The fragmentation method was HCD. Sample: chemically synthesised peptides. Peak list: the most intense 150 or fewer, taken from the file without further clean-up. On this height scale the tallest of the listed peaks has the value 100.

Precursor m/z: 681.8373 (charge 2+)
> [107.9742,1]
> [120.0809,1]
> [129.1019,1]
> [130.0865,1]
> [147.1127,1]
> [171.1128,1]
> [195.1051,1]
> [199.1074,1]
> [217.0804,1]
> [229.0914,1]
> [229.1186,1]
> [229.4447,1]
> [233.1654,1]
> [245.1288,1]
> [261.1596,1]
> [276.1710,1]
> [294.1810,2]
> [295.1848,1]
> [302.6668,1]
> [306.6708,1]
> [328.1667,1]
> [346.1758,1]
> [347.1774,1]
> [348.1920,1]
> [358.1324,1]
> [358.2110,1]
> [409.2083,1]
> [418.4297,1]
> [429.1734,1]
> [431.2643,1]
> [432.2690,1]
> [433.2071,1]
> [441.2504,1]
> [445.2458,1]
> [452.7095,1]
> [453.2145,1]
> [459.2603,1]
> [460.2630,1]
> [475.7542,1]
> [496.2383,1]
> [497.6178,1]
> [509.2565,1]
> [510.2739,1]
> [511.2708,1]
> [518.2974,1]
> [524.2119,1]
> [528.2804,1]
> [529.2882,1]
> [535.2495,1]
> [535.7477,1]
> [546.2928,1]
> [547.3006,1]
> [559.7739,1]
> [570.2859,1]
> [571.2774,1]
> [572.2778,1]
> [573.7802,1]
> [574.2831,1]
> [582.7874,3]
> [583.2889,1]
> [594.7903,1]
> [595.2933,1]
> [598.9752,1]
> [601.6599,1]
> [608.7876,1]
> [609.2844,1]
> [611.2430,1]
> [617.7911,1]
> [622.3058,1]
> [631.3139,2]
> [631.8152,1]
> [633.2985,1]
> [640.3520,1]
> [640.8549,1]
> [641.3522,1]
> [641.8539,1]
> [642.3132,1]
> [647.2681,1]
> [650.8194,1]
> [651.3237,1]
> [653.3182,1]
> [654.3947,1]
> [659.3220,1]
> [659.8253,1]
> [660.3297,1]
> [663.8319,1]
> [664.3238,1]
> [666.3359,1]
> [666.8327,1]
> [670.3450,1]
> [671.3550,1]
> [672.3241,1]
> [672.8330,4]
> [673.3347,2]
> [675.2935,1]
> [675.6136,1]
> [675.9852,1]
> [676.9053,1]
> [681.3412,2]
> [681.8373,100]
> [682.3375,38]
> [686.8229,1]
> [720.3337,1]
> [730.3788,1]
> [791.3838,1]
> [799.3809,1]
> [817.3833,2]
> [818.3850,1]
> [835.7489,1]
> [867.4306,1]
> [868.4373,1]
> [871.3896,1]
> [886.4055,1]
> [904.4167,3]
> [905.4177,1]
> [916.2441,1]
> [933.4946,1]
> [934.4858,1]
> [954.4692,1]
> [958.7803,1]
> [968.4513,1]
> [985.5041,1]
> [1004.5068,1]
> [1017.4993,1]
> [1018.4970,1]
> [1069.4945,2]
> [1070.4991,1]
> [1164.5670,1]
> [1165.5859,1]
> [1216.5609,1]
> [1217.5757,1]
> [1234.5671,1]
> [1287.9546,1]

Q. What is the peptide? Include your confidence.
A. TPFLSPSHSDFK (firm)

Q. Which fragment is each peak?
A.
y1: 147.1127
y2: 294.1810
y3: 409.2083
y4: 496.2383
y5: 633.2985
y6: 720.3337
y7: 817.3833
y8: 904.4167
y8^2: 452.7095
y9: 1017.4993
y9^2: 509.2565
y10: 1164.5670
y10^2: 582.7874
y11^2: 631.3139
b2: 199.1074
b3: 346.1758
b4: 459.2603
b5: 546.2928
b7: 730.3788
b8: 867.4306
b9: 954.4692
b10: 1069.4945
b10^2: 535.2495
b11: 1216.5609
b11^2: 608.7876
y1-18: 129.1019
y1-17: 130.0865
y2-18: 276.1710
y8-18: 886.4055
y10-18^2: 573.7802
y11-18^2: 622.3058
b3-18: 328.1667
b4-18: 441.2504
b5-18: 528.2804
a2: 171.1128
a4: 431.2643
a5: 518.2974
parent-18^2: 672.8330
parent^2: 681.8373
internal FL-28: 233.1654
internal PF: 245.1288
internal FL: 261.1596
internal FLS: 348.1920
internal PFL: 358.2110
internal PFLS: 445.2458
internal PSHSD: 524.2119
imm(F): 120.0809
y2 iso1: 295.1848
b3 iso1: 347.1774
a4 iso1: 432.2690
y8^2 iso1: 453.2145
b4 iso1: 460.2630
b5-18 iso1: 529.2882
b10^2 iso1: 535.7477
b5 iso1: 547.3006
y10-18^2 iso1: 574.2831
y10^2 iso1: 583.2889
b11^2 iso1: 609.2844
y11^2 iso1: 631.8152
parent-18^2 iso1: 673.3347
parent^2 iso1: 682.3375
y7 iso1: 818.3850
b8 iso1: 868.4373
y8 iso1: 905.4177
y9 iso1: 1018.4970
b10 iso1: 1070.4991